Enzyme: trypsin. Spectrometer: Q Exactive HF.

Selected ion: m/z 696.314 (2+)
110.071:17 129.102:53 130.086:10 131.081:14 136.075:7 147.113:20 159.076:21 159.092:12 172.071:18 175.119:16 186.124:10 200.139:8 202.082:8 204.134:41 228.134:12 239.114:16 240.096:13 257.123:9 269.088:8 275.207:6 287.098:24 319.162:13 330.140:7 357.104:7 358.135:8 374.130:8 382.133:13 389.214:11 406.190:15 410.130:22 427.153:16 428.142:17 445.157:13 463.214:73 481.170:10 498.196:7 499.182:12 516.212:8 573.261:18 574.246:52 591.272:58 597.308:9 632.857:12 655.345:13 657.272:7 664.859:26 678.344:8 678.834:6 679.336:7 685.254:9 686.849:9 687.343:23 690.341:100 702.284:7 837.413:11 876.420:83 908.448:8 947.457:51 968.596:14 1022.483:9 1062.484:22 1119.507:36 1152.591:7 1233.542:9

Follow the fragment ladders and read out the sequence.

Precursor (2+) at m/z 696.314: neutral mass 1390.613 Da.

y series | from C-terminus | start H2O + H+ (19.018):
y1 147.113: +128.095 = K
y2 204.134: +57.021 = G
y3 319.162: +115.028 = D
y4 406.190: +87.028 = S
y5 463.214: +57.024 = G
y6 591.272: +128.058 = Q
y7 690.341: +99.069 = V
y8 876.420: +186.079 = W
y9 947.457: +71.037 = A
y10 1062.484: +115.027 = D
y11 1119.507: +57.023 = G
y12 1233.542: +114.035 = N
Subtracting the last y ion from MH+: 158.08 = perhaps A + S, or G + T (order unknown)

b series (read from the N-terminus; start 1.007, a proton):
b2 159.076: +158.069 = perhaps A + S, or G + T (order unknown)
b4 330.140: +171.064 = perhaps G + N (order unknown)
b(n) 702.284: +372.144 = a mass that would fit W + W

Partial sequence: (158.069 Da)NGDAWVQGSDGK.

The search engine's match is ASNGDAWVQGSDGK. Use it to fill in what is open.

158.069 Da is AS, whose residues add up to 158.069.
Calculated mass 1390.611 Da; observed 1390.613 Da.

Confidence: 99%
What each peak is:
ion	m/z
y1	147.11
y2	204.13
y3	319.16
y4	406.19
y5	463.21
y6	591.27
y7	690.34
y8	876.42
y9	947.46
y10	1062.48
y11	1119.51
y12	1233.54
b2	159.08
b4	330.14
b7	702.28
y1-H2O	129.10
y1-NH3	130.09
y2-H2O	186.12
y6-H2O	573.26
y6-NH3	574.25
b5-H2O	427.15
b5-NH3	428.14
b6-H2O	498.20
b6-NH3	499.18
b7-NH3	685.25
a2	131.08
NG internal	172.07
VQ-CO internal	200.14
SN internal	202.08
VQ internal	228.13
NGD internal	287.10
NGDA internal	358.14
SNGD internal	374.13
Imm-W	159.09